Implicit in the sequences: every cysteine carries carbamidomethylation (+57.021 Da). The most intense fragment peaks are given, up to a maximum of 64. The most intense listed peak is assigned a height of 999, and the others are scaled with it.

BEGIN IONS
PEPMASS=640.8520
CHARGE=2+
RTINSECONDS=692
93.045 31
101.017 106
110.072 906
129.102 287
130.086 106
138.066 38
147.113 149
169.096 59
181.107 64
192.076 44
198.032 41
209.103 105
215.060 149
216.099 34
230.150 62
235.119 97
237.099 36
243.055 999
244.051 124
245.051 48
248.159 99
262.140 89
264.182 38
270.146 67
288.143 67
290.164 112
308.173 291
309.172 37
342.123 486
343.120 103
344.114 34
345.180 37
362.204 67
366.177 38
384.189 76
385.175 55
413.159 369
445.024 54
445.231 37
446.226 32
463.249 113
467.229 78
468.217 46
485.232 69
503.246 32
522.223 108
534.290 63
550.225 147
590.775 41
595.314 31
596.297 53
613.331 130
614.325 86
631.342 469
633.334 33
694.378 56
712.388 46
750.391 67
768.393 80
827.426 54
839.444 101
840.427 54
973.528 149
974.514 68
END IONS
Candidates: {"VAHPATNTKVDK": "35%", "another sequence or form": "65%"}
Neutral mass: 1279.689 Da
Marked peaks:
mz,ion
110.072,H immonium
129.102,y1-H2O
130.086,y1-NH3
147.113,y1
262.140,y2
270.146,int. PAT
290.164,b3-H2O
308.173,b3
384.189,int. PATN
485.232,int. PATNT
613.331,int. PATNTK
973.528,y9

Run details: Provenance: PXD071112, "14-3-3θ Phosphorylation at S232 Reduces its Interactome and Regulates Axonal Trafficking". The sample was prepared from Mus musculus. Conditions of this sample: material: cerebral cortex; genotype: 14-3-3θ S232D knock-in; sex: female; time: 3 months of age; extract: anti-14-3-3θ immunoprecipitation. The protein sample was treated with trypsin for digestion. The measurements used LTQ Orbitrap Velos as the mass spectrometer and HCD for fragmentation.